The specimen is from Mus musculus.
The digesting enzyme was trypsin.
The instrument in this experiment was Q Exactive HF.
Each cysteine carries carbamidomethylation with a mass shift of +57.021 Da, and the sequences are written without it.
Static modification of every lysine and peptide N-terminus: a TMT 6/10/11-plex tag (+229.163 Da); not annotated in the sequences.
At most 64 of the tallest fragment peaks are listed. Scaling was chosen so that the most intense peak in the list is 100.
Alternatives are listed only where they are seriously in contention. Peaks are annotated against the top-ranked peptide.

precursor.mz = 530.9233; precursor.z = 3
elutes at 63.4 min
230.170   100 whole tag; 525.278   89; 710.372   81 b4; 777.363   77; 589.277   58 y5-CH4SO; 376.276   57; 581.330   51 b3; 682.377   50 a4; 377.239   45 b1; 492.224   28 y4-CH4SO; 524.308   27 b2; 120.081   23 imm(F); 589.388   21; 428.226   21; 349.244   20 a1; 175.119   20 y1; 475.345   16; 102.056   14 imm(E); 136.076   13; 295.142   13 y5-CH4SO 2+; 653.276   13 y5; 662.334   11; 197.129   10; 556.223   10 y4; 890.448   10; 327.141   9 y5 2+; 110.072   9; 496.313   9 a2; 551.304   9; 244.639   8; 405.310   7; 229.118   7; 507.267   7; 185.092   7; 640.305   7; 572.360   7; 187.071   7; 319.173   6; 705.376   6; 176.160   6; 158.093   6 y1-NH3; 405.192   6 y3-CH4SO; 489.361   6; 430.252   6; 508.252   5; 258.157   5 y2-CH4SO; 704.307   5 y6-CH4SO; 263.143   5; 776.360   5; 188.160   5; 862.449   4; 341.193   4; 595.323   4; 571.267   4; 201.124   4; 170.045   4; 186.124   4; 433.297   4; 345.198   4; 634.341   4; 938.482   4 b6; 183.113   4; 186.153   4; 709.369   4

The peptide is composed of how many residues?
A total of 11 residues.

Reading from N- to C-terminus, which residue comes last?
R = arginine.

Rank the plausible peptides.
1. FFGEIDPSM[+15.9949]M[+15.9949]R (confidence 0.99)